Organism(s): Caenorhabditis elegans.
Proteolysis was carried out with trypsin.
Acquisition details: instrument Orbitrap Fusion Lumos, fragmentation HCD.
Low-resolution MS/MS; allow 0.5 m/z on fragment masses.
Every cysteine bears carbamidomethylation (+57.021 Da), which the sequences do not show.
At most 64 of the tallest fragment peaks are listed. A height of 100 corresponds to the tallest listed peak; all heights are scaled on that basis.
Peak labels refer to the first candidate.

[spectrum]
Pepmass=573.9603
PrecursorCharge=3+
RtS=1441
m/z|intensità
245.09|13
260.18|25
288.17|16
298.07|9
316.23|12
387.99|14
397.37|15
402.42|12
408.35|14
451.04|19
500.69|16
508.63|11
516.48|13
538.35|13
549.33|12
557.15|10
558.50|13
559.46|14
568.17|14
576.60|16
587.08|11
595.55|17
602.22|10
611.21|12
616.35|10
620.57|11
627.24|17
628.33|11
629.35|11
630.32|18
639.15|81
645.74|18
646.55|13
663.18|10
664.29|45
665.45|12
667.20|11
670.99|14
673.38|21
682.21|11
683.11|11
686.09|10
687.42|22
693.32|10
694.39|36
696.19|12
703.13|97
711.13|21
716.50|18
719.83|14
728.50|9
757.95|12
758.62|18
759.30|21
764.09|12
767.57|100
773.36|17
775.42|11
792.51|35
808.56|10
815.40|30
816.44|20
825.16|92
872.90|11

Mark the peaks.
m/z 260.18: y2 +LK
m/z 402.42: y4 +AA
m/z 549.33: y5 +F
m/z 664.29: y6 +D
m/z 792.51: y7 +Q
m/z 595.55: y10++ +RQL
m/z 639.15: y11++ +S
m/z 703.13: y12++ +Q
m/z 767.57: y13++ +E
m/z 825.16: y14++ +D
m/z 316.23: b3 +ADE
m/z 687.42: b6 +QSR
m/z 815.40: b7 +Q
m/z 408.35: b7++
m/z 288.17: a3
m/z 568.17: p-H2O+++
m/z 665.45: y6 isotope
m/z 816.44: b7 isotope

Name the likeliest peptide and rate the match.
ADEQSRQLQDFAALK
ID confidence: very high
Lower-ranked matches: n/a